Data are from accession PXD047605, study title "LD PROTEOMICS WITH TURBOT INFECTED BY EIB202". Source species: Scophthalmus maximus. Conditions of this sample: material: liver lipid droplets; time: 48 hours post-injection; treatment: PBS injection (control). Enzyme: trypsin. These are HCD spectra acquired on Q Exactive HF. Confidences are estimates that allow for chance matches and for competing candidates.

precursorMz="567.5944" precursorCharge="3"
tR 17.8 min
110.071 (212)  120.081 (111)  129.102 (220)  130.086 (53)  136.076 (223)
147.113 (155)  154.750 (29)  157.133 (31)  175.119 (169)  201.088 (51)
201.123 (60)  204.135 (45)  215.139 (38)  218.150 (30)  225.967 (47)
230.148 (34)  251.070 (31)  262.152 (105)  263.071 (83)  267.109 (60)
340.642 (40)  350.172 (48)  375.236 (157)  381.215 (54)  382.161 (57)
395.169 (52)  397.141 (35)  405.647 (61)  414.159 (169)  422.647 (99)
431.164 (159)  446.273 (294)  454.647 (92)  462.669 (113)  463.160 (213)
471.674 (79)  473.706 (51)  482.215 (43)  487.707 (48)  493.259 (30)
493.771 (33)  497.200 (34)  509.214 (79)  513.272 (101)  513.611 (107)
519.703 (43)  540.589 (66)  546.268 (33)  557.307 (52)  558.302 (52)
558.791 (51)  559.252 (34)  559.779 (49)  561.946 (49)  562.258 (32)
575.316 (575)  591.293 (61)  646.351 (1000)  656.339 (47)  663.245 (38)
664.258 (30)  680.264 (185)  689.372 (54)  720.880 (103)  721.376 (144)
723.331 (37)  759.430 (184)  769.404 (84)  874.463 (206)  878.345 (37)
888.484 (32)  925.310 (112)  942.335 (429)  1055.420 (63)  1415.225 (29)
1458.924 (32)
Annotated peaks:
- y6, 646.351
- y5, 575.316
- b8, 942.335
- y4, 446.273
- b8-NH3²⁺, 463.160
- imm(H), 110.071
- y8, 874.463
- y7, 759.430
- b7²⁺, 414.159
- y1, 175.119
- y3, 375.236
- b8-H2O²⁺, 462.669
- b8-NH3, 925.310
- y2, 262.152
- M(ox)D internal, 263.071
- b4, 509.214
- b8²⁺, 471.674
- b9, 1055.420
- b7-NH3²⁺, 405.647
- b2, 267.109
- LS internal, 201.123
- y5-H2O, 557.307
- b3, 395.169
- AE internal, 201.088
- b9-NH3²⁺, 519.703
- b6²⁺, 340.642
- b6-NH3, 663.245
- b8-CH4SO, 878.345
Sequences that fit:
1) HEQNGNM(ox)DLAEALSR, probability 99%
PTMs: oxidation on M7; Matched intensity: 59%; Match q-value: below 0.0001; From protein: Dolichyl-diphosphooligosaccharide--protein glycosyltransferase 48 kDa subunit (ddost, A0A2U9BYS6)